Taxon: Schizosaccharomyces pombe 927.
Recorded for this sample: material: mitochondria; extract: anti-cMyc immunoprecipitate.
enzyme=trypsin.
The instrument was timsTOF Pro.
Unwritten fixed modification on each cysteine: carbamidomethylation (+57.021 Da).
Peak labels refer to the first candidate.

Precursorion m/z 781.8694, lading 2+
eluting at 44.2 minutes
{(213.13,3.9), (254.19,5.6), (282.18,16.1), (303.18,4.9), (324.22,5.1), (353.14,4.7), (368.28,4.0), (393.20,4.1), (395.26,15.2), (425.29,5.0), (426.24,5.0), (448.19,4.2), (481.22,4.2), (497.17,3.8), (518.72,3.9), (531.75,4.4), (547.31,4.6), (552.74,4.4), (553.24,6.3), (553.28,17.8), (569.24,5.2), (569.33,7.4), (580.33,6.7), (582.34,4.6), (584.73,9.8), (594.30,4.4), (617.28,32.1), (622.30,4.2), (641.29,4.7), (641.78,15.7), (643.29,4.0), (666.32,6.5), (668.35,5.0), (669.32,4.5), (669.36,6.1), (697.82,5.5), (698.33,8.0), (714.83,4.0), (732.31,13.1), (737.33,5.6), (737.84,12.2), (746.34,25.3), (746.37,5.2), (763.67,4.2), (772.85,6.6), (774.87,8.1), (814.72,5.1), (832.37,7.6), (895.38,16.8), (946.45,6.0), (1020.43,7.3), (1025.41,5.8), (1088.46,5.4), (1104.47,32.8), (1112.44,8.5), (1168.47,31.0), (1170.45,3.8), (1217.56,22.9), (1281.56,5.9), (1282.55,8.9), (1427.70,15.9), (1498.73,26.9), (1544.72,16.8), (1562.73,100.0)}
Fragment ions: 393.20 (y3), 617.28 (y5), 732.31 (y6), 895.38 (y7), 448.19 (y7²⁺), 1168.47 (y10), 584.73 (y10²⁺), 1281.56 (y11), 641.29 (y11²⁺), 697.82 (y12²⁺), 746.34 (y13²⁺), 282.18 (b3), 395.26 (b4), 668.35 (b7), 946.45 (b9), 553.28 (y5-CH4SO), 1104.47 (y10-CH4SO), 552.74 (y10-CH4SO²⁺), 1217.56 (y11-CH4SO), 1427.70 (y13-CH4SO), 737.84 (y13-NH3²⁺), 772.85 (parent-H2O²⁺), 1562.73 (parent), 698.33 (y12²⁺+i), 1282.55 (y11+i)
Ranked matches: {"APLLGSEYDHSM[+15.9949]AR": "almost certain, 99%"}
Modifications: oxidation on M12 | Chemical formula: C66H103N19O23S | Calculated monoisotopic mass: 1561.7195 Da | Precursor error: +3.0 ppm | Share of listed intensity explained: 63% | Bond coverage: 8 of 13 | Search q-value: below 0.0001 | Protein match: Vacuolar calcium ion transporter (vcx1, O59768) | Position in protein: 29-42 | Protein's organism: Schizosaccharomyces pombe | Precursor neutral mass: 1561.724 Da